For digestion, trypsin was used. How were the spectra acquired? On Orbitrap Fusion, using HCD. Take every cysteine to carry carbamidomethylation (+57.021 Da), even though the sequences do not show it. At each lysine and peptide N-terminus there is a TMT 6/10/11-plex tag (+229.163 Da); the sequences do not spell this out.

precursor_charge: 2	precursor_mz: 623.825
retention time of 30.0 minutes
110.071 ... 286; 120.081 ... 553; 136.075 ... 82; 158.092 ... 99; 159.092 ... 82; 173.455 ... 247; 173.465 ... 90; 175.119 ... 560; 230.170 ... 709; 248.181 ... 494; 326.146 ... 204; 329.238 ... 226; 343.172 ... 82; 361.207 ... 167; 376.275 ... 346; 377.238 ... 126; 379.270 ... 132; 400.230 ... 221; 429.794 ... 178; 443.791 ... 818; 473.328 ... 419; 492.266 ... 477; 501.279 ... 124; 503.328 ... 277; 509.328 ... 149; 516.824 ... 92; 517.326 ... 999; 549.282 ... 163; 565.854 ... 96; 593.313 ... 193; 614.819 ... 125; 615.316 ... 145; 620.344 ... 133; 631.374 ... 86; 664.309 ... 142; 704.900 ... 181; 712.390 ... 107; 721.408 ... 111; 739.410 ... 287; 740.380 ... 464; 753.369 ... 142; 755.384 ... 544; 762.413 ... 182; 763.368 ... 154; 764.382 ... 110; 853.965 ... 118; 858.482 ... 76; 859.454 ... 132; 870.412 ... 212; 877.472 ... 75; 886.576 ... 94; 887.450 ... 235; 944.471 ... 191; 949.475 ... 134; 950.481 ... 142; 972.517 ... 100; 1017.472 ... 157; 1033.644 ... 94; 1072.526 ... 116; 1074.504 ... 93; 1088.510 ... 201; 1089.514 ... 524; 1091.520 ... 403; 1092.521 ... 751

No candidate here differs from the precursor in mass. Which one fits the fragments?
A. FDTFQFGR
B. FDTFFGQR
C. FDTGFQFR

B, which is FDTFFGQR. Matched fragment ions of the b and y series: 8 for A, 10 for B and 7 for C.

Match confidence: 99%
Interpreted peaks: 120.081 (imm(F)), 158.092 (y1-NH3), 175.119 (y1), 230.170 (cleaved tag), 343.172 (y3-NH3), 377.238 (b1), 492.266 (b2), 593.313 (b3), 614.819 (p-H2O^2), 615.316 (p-NH3^2), 712.390 (a4), 740.380 (b4), 755.384 (y6), 859.454 (a5), 870.412 (y7), 887.450 (b5), 944.471 (b6), 1072.526 (b7)